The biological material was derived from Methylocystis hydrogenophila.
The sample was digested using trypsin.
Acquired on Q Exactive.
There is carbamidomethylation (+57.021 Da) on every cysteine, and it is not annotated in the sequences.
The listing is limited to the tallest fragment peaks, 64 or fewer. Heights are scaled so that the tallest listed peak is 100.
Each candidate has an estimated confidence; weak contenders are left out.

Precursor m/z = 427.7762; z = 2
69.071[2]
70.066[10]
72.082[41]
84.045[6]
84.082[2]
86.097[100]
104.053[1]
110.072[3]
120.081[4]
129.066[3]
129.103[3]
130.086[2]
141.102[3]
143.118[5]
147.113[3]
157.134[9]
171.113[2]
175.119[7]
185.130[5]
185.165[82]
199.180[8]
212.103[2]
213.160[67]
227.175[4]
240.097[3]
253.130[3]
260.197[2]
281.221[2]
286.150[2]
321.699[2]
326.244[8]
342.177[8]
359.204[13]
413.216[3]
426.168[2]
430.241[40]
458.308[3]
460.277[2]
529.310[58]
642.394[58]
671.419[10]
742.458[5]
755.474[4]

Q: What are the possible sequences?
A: VLIVAPSR - 0.99

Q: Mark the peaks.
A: [(175.119, "y1"), (359.204, "y3"), (430.241, "y4"), (529.310, "y5"), (642.394, "y6"), (321.699, "y6++"), (755.474, "y7"), (213.160, "b2"), (326.244, "b3"), (342.177, "y3-NH3"), (413.216, "y4-NH3"), (185.165, "a2"), (143.118, "internal-VA-CO"), (171.113, "internal-VA"), (199.180, "internal-LI-CO"), (227.175, "internal-LI"), (70.066, "imm. P"), (72.082, "imm. V"), (86.097, "imm. L/I")]

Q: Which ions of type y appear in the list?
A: y1, y3, y4, y5, y6 and y7.

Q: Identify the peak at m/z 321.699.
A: That's y6++ at m/z 321.699, in other words the last 6 residues (IVAPSR), charge 2+.